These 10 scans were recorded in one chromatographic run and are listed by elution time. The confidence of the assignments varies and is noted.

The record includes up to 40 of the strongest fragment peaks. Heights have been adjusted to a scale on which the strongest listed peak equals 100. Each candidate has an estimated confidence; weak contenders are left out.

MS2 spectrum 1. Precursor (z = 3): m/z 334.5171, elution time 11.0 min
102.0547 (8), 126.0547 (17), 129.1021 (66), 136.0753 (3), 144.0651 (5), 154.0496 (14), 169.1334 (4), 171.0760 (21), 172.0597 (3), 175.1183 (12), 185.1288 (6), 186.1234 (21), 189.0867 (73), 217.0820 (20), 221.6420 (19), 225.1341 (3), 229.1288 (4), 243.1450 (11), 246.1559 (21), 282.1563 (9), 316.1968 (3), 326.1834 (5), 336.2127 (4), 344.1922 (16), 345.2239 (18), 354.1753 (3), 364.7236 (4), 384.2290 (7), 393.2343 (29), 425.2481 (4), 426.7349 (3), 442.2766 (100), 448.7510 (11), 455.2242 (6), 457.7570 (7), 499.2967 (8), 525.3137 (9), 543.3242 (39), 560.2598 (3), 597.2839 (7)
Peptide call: SEGGKTPVAR
P(correct): 99%
Calculated mass: 1000.5302 Da
Bonds covered: 9 of 9
What each peak is: {"175.1183": "y1 +R", "246.1559": "y2 +A", "345.2239": "y3 +V", "442.2766": "y4 +P", "221.6420": "y4(2+)", "543.3242": "y5 +T", "336.2127": "y6(2+) +K", "364.7236": "y7(2+) +G", "393.2343": "y8(2+) +G", "457.7570": "y9(2+) +E", "217.0820": "b2 +SE", "229.1288": "y2-NH3", "425.2481": "y4-NH3", "525.3137": "y5-H2O", "384.2290": "y8-H2O(2+)", "448.7510": "y9-H2O(2+)", "189.0867": "a2", "186.1234": "internal GK", "243.1450": "internal GGK", "344.1922": "internal GGKT", "102.0547": "immonium E"}

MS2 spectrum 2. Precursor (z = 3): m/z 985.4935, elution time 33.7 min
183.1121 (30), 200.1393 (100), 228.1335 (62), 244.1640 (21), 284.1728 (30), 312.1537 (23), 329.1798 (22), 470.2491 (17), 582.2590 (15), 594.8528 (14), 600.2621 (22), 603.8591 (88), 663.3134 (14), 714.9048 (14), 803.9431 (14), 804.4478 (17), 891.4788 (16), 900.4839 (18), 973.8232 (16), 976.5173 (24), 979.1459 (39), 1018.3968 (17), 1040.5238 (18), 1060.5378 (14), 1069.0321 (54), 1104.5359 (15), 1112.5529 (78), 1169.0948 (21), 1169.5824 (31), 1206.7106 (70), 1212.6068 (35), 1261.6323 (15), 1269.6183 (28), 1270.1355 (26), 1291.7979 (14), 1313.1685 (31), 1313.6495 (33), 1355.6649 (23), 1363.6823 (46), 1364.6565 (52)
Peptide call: QVTSNSLSGTQEDGLDDPRLEKLWHK selected as M+1
P(correct): 90%
Calculated mass: 2952.4577 Da
Bonds covered: 12 of 25
What each peak is: {"284.1728": "y2 +HK", "470.2491": "y3 +W", "1206.7106": "y9", "603.8591": "y9(2+)", "803.9431": "y13(2+)", "1040.5238": "y17(2+)", "1069.0321": "y18(2+) +G", "1112.5529": "y19(2+) +S", "1169.0948": "y20(2+) +L", "1212.6068": "y21(2+) +S", "1269.6183": "y22(2+) +N", "1313.1685": "y23(2+) +S", "1363.6823": "y24(2+) +T", "228.1335": "b2 +QV", "329.1798": "b3 +T", "594.8528": "y9-H2O(2+)", "1060.5378": "y18-NH3(2+)", "312.1537": "b3-NH3", "600.2621": "b6-NH3", "200.1393": "a2", "979.1459": "precursor-H2O(3+)", "804.4478": "y13(2+) isotope"}

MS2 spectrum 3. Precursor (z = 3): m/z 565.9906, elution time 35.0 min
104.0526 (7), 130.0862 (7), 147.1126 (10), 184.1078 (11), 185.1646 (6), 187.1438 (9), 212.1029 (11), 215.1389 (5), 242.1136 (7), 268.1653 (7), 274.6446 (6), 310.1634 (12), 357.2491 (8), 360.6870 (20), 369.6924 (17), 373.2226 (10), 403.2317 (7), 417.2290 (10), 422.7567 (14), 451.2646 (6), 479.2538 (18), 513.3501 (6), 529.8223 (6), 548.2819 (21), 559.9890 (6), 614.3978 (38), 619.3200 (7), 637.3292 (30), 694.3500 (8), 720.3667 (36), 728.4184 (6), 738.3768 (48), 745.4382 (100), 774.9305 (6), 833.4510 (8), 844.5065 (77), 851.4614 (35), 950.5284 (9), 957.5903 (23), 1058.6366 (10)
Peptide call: (-17.03)-QTGPISATLVMTRPIK
P(correct): 90%
Calculated mass: 1694.9389 Da
Bonds covered: 8 of 15
What each peak is: {"147.1126": "y1 +K", "357.2491": "y3 +PI", "513.3501": "y4 +R", "614.3978": "y5 +T", "745.4382": "y6 +M", "373.2226": "y6(2+)", "844.5065": "y7 +V", "422.7567": "y7(2+)", "957.5903": "y8 +L", "1058.6366": "y9 +T", "529.8223": "y9(2+)", "130.0862": "y1-NH3", "728.4184": "y6-NH3", "242.1136": "a3", "187.1438": "internal TL-CO", "215.1389": "internal TL", "268.1653": "internal GPI", "104.0526": "immonium M"}

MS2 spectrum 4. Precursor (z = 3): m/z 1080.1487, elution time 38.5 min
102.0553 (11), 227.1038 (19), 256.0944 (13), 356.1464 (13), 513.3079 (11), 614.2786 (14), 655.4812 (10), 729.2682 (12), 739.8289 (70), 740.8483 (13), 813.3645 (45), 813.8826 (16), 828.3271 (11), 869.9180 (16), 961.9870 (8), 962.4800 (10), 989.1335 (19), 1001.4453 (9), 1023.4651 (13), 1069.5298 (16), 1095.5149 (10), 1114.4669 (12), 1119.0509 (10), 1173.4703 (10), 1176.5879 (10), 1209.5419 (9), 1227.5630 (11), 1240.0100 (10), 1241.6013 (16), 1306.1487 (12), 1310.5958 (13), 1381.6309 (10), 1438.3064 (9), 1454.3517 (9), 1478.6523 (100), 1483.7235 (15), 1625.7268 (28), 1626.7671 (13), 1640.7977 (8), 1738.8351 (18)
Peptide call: GSEPEEEEDVSQAILFPATDASC(+57.02)EDKSAAR
P(correct): 60%
What each peak is: {"1023.4651": "y9", "1478.6523": "y14", "739.8289": "y14(2+)", "1625.7268": "y15 +F", "813.3645": "y15(2+)", "1738.8351": "y16 +L", "869.9180": "y16(2+)", "1069.5298": "y20(2+)", "1119.0509": "y21(2+) +V", "256.0944": "b3-H2O", "227.1038": "internal EP", "356.1464": "internal EPE", "102.0553": "immonium E"}

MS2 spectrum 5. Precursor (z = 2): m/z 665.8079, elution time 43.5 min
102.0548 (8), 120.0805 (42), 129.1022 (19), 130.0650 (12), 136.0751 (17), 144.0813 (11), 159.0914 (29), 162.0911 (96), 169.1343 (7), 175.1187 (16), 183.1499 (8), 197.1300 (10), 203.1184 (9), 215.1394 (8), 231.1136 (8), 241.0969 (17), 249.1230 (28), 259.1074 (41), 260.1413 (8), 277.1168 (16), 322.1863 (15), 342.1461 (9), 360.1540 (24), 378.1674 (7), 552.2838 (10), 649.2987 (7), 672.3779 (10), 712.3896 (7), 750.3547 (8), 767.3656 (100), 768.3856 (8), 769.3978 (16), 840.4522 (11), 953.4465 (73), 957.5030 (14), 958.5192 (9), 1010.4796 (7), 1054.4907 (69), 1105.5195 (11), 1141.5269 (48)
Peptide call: (+42.01)-FSTWTNTEFR
P(correct): 99%
Calculated mass: 1329.5990 Da
Bonds covered: 7 of 9
What each peak is: {"175.1187": "y1 +R", "322.1863": "y2 +F", "552.2838": "y4 +TE", "767.3656": "y6 +TN", "953.4465": "y7 +W", "1054.4907": "y8 +T", "1141.5269": "y9 +S", "277.1168": "b2 +(+42.01)-FS", "378.1674": "b3 +T", "649.2987": "y5-NH3", "259.1074": "b2-H2O", "360.1540": "b3-H2O", "162.0911": "a1", "249.1230": "a2", "102.0548": "immonium E", "120.0805": "immonium F", "159.0914": "immonium W"}

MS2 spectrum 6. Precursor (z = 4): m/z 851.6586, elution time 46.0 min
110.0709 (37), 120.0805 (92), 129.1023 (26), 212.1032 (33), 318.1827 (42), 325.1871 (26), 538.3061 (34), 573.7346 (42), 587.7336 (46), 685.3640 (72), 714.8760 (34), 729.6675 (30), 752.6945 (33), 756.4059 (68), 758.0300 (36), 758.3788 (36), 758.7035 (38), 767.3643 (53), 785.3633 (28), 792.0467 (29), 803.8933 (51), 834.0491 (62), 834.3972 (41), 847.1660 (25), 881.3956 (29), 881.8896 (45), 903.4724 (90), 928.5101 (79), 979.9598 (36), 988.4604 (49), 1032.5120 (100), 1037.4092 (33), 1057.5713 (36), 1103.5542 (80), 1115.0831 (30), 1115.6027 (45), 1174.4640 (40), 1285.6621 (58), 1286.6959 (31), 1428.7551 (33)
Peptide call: TDTSHHDQDHPTFNKITPNLAEFAFSLYR selected as M+1
P(correct): 55%
Other candidates: TDTSHHDQDHPTFNKITPN(+0.98)LAEFAFSLYR (prob. 35%)
Deamidation and a 13C precursor both add about 1 Da.
What each peak is (best match): {"538.3061": "y4", "685.3640": "y5 +F", "756.4059": "y6 +A", "903.4724": "y7 +F", "1032.5120": "y8 +E", "1103.5542": "y9 +A", "1115.0831": "y19(2+)", "1037.4092": "b9", "1174.4640": "b10 +H", "587.7336": "b10(2+)", "881.3956": "b15(2+)", "988.4604": "b17(2+) +IT", "729.6675": "b19(3+) +PN", "767.3643": "b20(3+) +L", "834.0491": "b22(3+) +AE", "1057.5713": "y18-H2O(2+)", "847.1660": "precursor-NH3(4+)", "212.1032": "internal PN", "325.1871": "internal PNL", "110.0709": "immonium H", "120.0805": "immonium F", "881.8896": "b15(2+) isotope"}

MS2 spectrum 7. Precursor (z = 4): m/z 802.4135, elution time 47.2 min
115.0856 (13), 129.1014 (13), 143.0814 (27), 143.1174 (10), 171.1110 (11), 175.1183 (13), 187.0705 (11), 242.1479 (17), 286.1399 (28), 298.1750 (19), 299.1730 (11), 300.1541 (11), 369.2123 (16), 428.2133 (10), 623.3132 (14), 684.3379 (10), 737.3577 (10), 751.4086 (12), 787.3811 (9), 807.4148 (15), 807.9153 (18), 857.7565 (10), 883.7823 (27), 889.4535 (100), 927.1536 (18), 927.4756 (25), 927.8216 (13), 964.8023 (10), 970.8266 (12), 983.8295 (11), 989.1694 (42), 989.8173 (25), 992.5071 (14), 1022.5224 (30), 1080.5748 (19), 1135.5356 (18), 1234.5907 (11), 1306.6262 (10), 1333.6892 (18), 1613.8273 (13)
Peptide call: AAVGELPDQSKQQQIYQELTDLKTAFER
P(correct): 90%
Calculated mass: 3205.6255 Da
Bonds covered: 10 of 27
What each peak is: {"175.1183": "y1 +R", "623.3132": "y5", "751.4086": "y6 +K", "1080.5748": "y9 +TDL", "1613.8273": "y13", "807.4148": "y13(2+)", "1333.6892": "y22(2+)", "889.4535": "y22(3+)", "927.1536": "y23(3+) +L", "989.1694": "y25(3+) +GE", "143.0814": "b2 +AA", "242.1479": "b3 +V", "299.1730": "b4 +G", "428.2133": "b5 +E", "115.0856": "a2", "187.0705": "internal GE", "286.1399": "internal VGE", "300.1541": "internal GEL", "807.9153": "y13(2+) isotope"}

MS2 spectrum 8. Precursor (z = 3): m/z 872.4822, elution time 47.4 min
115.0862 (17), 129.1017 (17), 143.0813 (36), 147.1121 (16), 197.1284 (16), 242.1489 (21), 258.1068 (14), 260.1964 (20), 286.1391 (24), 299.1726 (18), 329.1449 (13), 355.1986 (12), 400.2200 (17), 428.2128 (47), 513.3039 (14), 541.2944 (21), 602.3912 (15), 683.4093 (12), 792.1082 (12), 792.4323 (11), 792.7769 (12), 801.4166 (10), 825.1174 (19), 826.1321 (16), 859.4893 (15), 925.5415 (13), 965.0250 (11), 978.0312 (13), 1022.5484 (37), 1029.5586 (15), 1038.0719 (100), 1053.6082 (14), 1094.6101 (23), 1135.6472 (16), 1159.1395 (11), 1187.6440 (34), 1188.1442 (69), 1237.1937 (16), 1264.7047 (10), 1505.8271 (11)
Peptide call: AAVGELPEKSKLQEIYQELTQLK
P(correct): 99%
Calculated mass: 2614.4218 Da
Bonds covered: 12 of 22
What each peak is: {"147.1121": "y1 +K", "260.1964": "y2 +L", "602.3912": "y5 +LTQ", "859.4893": "y7 +QE", "1022.5484": "y8 +Y", "1135.6472": "y9 +I", "1505.8271": "y12 +LQE", "1038.0719": "y17(2+)", "1094.6101": "y18(2+) +L", "1159.1395": "y19(2+) +E", "1187.6440": "y20(2+) +G", "1237.1937": "y21(2+) +V", "825.1174": "y21(3+)", "143.0813": "b2 +AA", "242.1489": "b3 +V", "299.1726": "b4 +G", "428.2128": "b5 +E", "541.2944": "b6 +L", "129.1017": "y1-H2O", "1029.5586": "y17-NH3(2+)", "115.0862": "a2", "400.2200": "a5", "513.3039": "a6", "258.1068": "internal QE", "286.1391": "internal VGE", "355.1986": "internal PEK", "683.4093": "internal PEKSKL", "1188.1442": "y20(2+) isotope"}

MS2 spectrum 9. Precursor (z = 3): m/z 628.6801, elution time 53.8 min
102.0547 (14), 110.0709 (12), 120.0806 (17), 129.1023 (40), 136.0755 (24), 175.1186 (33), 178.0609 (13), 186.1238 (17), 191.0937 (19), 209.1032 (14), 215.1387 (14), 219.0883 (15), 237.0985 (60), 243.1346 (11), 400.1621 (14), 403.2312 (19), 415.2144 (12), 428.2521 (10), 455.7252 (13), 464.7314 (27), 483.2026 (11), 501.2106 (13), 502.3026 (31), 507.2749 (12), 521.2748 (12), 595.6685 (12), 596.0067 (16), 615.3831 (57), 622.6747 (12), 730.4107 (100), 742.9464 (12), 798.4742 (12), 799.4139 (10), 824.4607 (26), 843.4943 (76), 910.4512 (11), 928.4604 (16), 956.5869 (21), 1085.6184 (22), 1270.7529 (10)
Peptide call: (+42.01)-GHYTIGKEIIDLVLDR
P(correct): 99%
Calculated mass: 1883.0153 Da
Bonds covered: 13 of 15
What each peak is: {"175.1186": "y1 +R", "403.2312": "y3 +LD", "502.3026": "y4 +V", "615.3831": "y5 +L", "730.4107": "y6 +D", "843.4943": "y7 +I", "956.5869": "y8 +I", "1085.6184": "y9 +E", "1270.7529": "y11 +GK", "742.9464": "y13(2+) +TI", "824.4607": "y14(2+) +Y", "595.6685": "y15(3+) +H", "237.0985": "b2 +(+42.01)-GH", "400.1621": "b3 +Y", "501.2106": "b4 +T", "799.4139": "b7 +IGK", "928.4604": "b8 +E", "464.7314": "b8(2+)", "521.2748": "b9(2+) +I", "219.0883": "b2-H2O", "483.2026": "b4-H2O", "910.4512": "b8-H2O", "455.7252": "b8-H2O(2+)", "209.1032": "a2", "622.6747": "precursor-H2O(3+)", "186.1238": "internal GK", "215.1387": "internal TI", "243.1346": "internal EI", "428.2521": "internal IGKE", "102.0547": "immonium E", "110.0709": "immonium H", "136.0755": "immonium Y", "596.0067": "y15(3+) isotope"}

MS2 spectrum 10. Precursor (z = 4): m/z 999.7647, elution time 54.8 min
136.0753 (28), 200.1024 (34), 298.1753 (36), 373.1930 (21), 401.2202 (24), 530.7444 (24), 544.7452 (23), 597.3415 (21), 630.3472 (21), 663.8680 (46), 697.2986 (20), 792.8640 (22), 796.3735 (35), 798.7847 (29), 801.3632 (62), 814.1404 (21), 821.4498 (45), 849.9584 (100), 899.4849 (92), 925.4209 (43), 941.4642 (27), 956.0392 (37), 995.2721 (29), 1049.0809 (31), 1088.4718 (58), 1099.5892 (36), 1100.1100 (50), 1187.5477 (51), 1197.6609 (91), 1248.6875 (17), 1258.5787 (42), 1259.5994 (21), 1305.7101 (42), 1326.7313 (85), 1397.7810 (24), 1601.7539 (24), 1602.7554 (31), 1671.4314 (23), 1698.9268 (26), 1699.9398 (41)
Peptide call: EALDHMVEYVAQNTPVTWLVGPFAPGITEKAPEEKK selected as M+1
P(correct): 90%
Calculated mass: 3994.0186 Da
Bonds covered: 16 of 35
What each peak is: {"630.3472": "y5", "1326.7313": "y12", "663.8680": "y12(2+)", "1397.7810": "y13 +A", "821.4498": "y15(2+) +PF", "1698.9268": "y16 +G", "849.9584": "y16(2+)", "899.4849": "y17(2+) +V", "956.0392": "y18(2+) +L", "1049.0809": "y19(2+) +W", "1099.5892": "y20(2+) +T", "1197.6609": "y22(2+) +PV", "798.7847": "y22(3+)", "697.2986": "b6", "796.3735": "b7 +V", "925.4209": "b8 +E", "1088.4718": "b9 +Y", "544.7452": "b9(2+)", "1187.5477": "b10 +V", "1258.5787": "b11 +A", "1601.7539": "b14 +QNT", "801.3632": "b14(2+)", "792.8640": "b14-NH3(2+)", "995.2721": "precursor-NH3(4+)", "200.1024": "internal AQ", "298.1753": "internal TPV", "401.2202": "internal TWL", "597.3415": "internal PVTWL", "136.0753": "immonium Y", "1602.7554": "b14 isotope", "1699.9398": "y16 isotope"}

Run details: The sample was obtained from Homo sapiens. The proteins had been digested by trypsin. Fragmentation: HCD.